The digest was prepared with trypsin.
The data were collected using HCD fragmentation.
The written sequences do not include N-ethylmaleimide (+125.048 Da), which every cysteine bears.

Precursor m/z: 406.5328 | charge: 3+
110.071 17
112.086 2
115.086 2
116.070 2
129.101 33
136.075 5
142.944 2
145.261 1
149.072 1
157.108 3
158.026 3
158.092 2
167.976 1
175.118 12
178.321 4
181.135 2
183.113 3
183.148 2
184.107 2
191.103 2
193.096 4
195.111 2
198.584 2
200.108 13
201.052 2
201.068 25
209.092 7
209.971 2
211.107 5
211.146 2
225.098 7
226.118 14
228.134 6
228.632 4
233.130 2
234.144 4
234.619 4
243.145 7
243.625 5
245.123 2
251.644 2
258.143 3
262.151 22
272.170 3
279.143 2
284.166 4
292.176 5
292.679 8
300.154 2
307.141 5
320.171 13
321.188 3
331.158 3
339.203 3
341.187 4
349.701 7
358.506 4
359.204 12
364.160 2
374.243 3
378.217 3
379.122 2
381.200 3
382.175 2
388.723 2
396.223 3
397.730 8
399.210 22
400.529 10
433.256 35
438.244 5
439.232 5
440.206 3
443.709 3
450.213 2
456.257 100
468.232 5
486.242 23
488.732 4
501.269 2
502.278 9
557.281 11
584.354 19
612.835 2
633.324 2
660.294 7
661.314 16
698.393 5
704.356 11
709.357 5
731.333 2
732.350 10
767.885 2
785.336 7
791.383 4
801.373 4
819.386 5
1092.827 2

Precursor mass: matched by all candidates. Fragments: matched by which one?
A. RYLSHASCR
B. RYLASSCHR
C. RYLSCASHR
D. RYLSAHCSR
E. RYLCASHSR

The answer is E. How many b and y ions does each candidate match? 4 for A, 4 for B, 7 for C, 5 for D and 15 for E.

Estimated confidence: secure
Fragment ions: b3 = 433.256, y4 = 486.242, y2 = 262.151, y3 = 399.210, immonium H = 110.071, b4 = 661.314, b2 = 320.171, y3++ = 200.108, y1 = 175.118, a5 = 704.356, y5 = 557.281, b5 = 732.350, parent-H2O+++ = 400.529, y6 = 785.336, y4-H2O = 468.232, immonium Y = 136.075, y4++ = 243.625, a2 = 292.176, b6 = 819.386, b6-H2O = 801.373, y4-H2O++ = 234.619, a6 = 791.383, b4++ = 331.158, y3-H2O = 381.200, y1-H2O = 157.108, y2-NH3 = 245.123, y3-H2O++ = 191.103, y1-NH3 = 158.092, y5++ = 279.143, immonium R-NH3 = 112.086